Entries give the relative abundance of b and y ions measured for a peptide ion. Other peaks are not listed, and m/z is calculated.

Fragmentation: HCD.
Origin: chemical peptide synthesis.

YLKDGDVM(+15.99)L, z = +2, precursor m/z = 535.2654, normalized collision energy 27
mz = 938.429, ab = 319, label = b8
mz = 906.460, ab = 180, label = y8
mz = 793.376, ab = 793, label = y7
mz = 791.393, ab = 999, label = b7
mz = 692.325, ab = 255, label = b6
mz = 665.281, ab = 32, label = y6
mz = 577.298, ab = 22, label = b5
mz = 550.254, ab = 8, label = y5
mz = 520.277, ab = 46, label = b4
mz = 469.718, ab = 414, label = b8²⁺
mz = 405.250, ab = 24, label = b3
mz = 396.200, ab = 130, label = b7²⁺
mz = 378.206, ab = 67, label = y3
mz = 346.666, ab = 19, label = b6²⁺
mz = 279.137, ab = 542, label = y2
mz = 277.155, ab = 310, label = b2
mz = 132.102, ab = 190, label = y1

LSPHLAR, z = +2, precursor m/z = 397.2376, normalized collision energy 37
mz = 680.384, ab = 93, label = y6
mz = 593.352, ab = 417, label = y5
mz = 496.299, ab = 608, label = y4
mz = 435.235, ab = 5, label = b4
mz = 359.240, ab = 677, label = y3
mz = 340.696, ab = 23, label = y6²⁺
mz = 297.180, ab = 260, label = y5²⁺
mz = 248.653, ab = 999, label = y4²⁺
mz = 246.156, ab = 200, label = y2
mz = 201.123, ab = 57, label = b2
mz = 175.119, ab = 270, label = y1

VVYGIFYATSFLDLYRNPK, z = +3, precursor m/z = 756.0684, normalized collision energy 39
mz = 1734.885, ab = 79, label = y14
mz = 1587.817, ab = 308, label = y13
mz = 1424.753, ab = 718, label = y12
mz = 1353.716, ab = 626, label = y11
mz = 1252.668, ab = 581, label = y10
mz = 1165.636, ab = 474, label = y9
mz = 1034.531, ab = 136, label = y17²⁺
mz = 1018.568, ab = 521, label = y8
mz = 905.484, ab = 717, label = y7
mz = 867.946, ab = 257, label = y14²⁺
mz = 790.457, ab = 944, label = y6
mz = 712.880, ab = 232, label = y12²⁺
mz = 677.373, ab = 616, label = y5
mz = 677.362, ab = 616, label = y11²⁺
mz = 626.838, ab = 176, label = y10²⁺
mz = 583.322, ab = 133, label = y9²⁺
mz = 514.310, ab = 241, label = y4
mz = 453.246, ab = 237, label = y7²⁺
mz = 419.229, ab = 171, label = b4
mz = 395.732, ab = 76, label = y6²⁺
mz = 358.208, ab = 151, label = y3
mz = 244.166, ab = 748, label = y2
mz = 199.144, ab = 999, label = b2
mz = 147.113, ab = 727, label = y1

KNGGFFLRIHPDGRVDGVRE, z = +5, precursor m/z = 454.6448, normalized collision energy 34
mz = 920.510, ab = 10, label = b8
mz = 676.357, ab = 170, label = y18³⁺
mz = 675.350, ab = 26, label = y12²⁺
mz = 674.347, ab = 36, label = y6
mz = 657.350, ab = 74, label = y17³⁺
mz = 638.343, ab = 81, label = y16³⁺
mz = 618.808, ab = 31, label = y11²⁺
mz = 589.320, ab = 248, label = y15³⁺
mz = 585.830, ab = 119, label = b10²⁺
mz = 575.278, ab = 38, label = y5
mz = 550.278, ab = 623, label = y10²⁺
mz = 540.297, ab = 158, label = y14³⁺
mz = 504.257, ab = 246, label = b5
mz = 502.603, ab = 42, label = y13³⁺
mz = 501.752, ab = 765, label = y9²⁺
mz = 460.759, ab = 131, label = b8²⁺
mz = 460.251, ab = 245, label = y4
mz = 450.569, ab = 7, label = y12³⁺
mz = 444.238, ab = 999, label = y8²⁺
mz = 423.240, ab = 6, label = b11³⁺
mz = 415.728, ab = 11, label = y7²⁺
mz = 412.874, ab = 24, label = y11³⁺
mz = 403.230, ab = 16, label = y3
mz = 390.889, ab = 7, label = b10³⁺
mz = 367.188, ab = 974, label = y10³⁺
mz = 357.188, ab = 11, label = b4
mz = 326.166, ab = 6, label = b6²⁺
mz = 304.162, ab = 22, label = y2
mz = 300.167, ab = 4, label = b3
mz = 288.143, ab = 7, label = y5²⁺
mz = 230.629, ab = 4, label = y4²⁺
mz = 148.060, ab = 126, label = y1

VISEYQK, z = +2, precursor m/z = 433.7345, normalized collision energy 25
mz = 767.393, ab = 161, label = y6
mz = 654.309, ab = 999, label = y5
mz = 567.277, ab = 34, label = y4
mz = 438.235, ab = 74, label = y3
mz = 327.658, ab = 5, label = y5²⁺
mz = 300.192, ab = 9, label = b3
mz = 275.171, ab = 27, label = y2
mz = 213.160, ab = 171, label = b2
mz = 147.113, ab = 114, label = y1

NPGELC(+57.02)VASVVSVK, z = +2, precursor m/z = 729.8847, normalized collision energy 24
mz = 1247.666, ab = 127, label = y12
mz = 1190.645, ab = 115, label = y11
mz = 1126.556, ab = 47, label = b11
mz = 1061.602, ab = 301, label = y10
mz = 948.518, ab = 442, label = y9
mz = 928.419, ab = 22, label = b9
mz = 841.387, ab = 33, label = b8
mz = 788.488, ab = 199, label = y8
mz = 770.350, ab = 44, label = b7
mz = 689.419, ab = 271, label = y7
mz = 672.863, ab = 999, label = y13²⁺
mz = 671.282, ab = 33, label = b6
mz = 624.337, ab = 27, label = y12²⁺
mz = 618.382, ab = 97, label = y6
mz = 531.350, ab = 45, label = y5
mz = 531.305, ab = 31, label = y10²⁺
mz = 511.251, ab = 162, label = b5
mz = 432.282, ab = 76, label = y4
mz = 398.167, ab = 208, label = b4
mz = 333.213, ab = 158, label = y3
mz = 269.124, ab = 40, label = b3
mz = 246.181, ab = 21, label = y2
mz = 212.103, ab = 153, label = b2
mz = 147.113, ab = 142, label = y1

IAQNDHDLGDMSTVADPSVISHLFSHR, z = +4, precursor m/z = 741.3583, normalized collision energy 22
mz = 1297.548, ab = 26, label = b12
mz = 1210.516, ab = 47, label = b11
mz = 1079.475, ab = 117, label = b10
mz = 1028.500, ab = 13, label = y19²⁺
mz = 964.448, ab = 12, label = b9
mz = 950.447, ab = 32, label = y26³⁺
mz = 942.475, ab = 35, label = y17²⁺
mz = 926.768, ab = 47, label = y25³⁺
mz = 907.427, ab = 13, label = b8
mz = 884.418, ab = 30, label = b25³⁺
mz = 884.082, ab = 16, label = y24³⁺
mz = 876.955, ab = 279, label = y16²⁺
mz = 842.368, ab = 14, label = b16²⁺
mz = 833.439, ab = 348, label = y15²⁺
mz = 796.421, ab = 10, label = y6
mz = 784.854, ab = 31, label = b15²⁺
mz = 782.915, ab = 392, label = y14²⁺
mz = 749.336, ab = 44, label = b14²⁺
mz = 733.381, ab = 999, label = y13²⁺
mz = 699.801, ab = 54, label = b13²⁺
mz = 697.862, ab = 223, label = y12²⁺
mz = 649.278, ab = 94, label = b12²⁺
mz = 640.349, ab = 245, label = y11²⁺
mz = 628.653, ab = 10, label = y17³⁺
mz = 605.761, ab = 102, label = b11²⁺
mz = 584.972, ab = 31, label = y16³⁺
mz = 555.962, ab = 49, label = y15³⁺
mz = 546.278, ab = 9, label = y4
mz = 540.241, ab = 153, label = b10²⁺
mz = 522.279, ab = 11, label = y14³⁺
mz = 185.128, ab = 44, label = b2